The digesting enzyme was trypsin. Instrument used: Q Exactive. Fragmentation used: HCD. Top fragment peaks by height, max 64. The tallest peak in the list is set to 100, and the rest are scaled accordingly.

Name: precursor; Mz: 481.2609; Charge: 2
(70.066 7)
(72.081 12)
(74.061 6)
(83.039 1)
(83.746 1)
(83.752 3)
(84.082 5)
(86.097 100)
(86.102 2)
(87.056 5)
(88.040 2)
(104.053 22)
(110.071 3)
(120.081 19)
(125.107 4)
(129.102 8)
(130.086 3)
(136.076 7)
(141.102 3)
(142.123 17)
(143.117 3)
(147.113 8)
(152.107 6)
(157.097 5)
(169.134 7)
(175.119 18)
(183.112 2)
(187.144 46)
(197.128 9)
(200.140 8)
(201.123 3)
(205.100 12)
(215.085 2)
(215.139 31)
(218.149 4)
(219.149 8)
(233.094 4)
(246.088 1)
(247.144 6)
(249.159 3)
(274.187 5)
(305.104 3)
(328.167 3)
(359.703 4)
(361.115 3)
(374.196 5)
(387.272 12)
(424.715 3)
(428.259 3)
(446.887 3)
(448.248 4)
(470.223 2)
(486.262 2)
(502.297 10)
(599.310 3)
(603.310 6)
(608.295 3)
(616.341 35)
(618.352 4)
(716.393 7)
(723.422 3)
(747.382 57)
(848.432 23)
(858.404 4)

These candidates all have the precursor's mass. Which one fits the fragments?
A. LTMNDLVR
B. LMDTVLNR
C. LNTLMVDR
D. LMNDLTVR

(A)
Matches (b and y ions) = 10 for A, 3 for B, 3 for C and 4 for D.

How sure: confident
Assignments:
86.10 immonium L/I
747.38 y6
187.14 a2
616.34 y5
215.14 b2
848.43 y7
104.05 immonium M
175.12 y1
72.08 immonium V
387.27 y3
205.10 internal TM-CO
502.30 y4
197.13 b2-H2O
74.06 immonium T
274.19 y2
374.20 y6++
87.06 immonium N
233.09 internal TM
599.31 y5-NH3
424.72 y7++
328.17 b3-H2O
361.12 internal MND
88.04 immonium D
215.09 internal TM-H2O